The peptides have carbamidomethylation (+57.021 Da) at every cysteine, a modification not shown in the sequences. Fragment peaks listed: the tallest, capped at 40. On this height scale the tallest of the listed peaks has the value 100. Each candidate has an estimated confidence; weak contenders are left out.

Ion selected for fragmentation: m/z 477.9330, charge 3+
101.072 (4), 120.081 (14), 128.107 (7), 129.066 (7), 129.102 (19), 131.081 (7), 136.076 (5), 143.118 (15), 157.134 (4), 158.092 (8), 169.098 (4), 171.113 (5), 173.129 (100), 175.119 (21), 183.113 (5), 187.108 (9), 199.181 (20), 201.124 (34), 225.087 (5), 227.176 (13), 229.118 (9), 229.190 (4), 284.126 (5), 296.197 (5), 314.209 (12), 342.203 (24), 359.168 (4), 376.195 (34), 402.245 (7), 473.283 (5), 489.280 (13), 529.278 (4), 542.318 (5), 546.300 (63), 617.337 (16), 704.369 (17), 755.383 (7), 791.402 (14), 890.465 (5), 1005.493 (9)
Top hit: SILLDVSSAGLSNR [confident]
Molecular formula: C60H106N18O22
Monoisotopic mass: 1430.7729 Da
Cleavages seen: 11 of 13
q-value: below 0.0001
Explained peaks: {"y1": 175.119, "y3": 376.195, "y4": 489.280, "y5": 546.300, "y6": 617.337, "y7": 704.369, "y8": 791.402, "y9": 890.465, "y10": 1005.493, "b2": 201.124, "b3": 314.209, "b5": 542.318, "y1-17": 158.092, "y3-17": 359.168, "y5-17": 529.278, "b2-18": 183.113, "b3-18": 296.197, "a2": 173.129, "internal AG-28": 101.072, "internal AG": 129.066, "internal GL-28": 143.118, "internal VS-18": 169.098, "internal GL": 171.113, "internal VS": 187.108, "internal IL-28": 199.181, "internal IL": 227.176, "internal LD": 229.118, "internal LLD": 342.203}

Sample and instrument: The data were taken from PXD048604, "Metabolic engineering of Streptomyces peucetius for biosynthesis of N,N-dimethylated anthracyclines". The sample analysed here came from Streptomyces peucetius subsp. caesius. The proteins underwent trypsin digestion. Acquired on Q Exactive HF with HCD.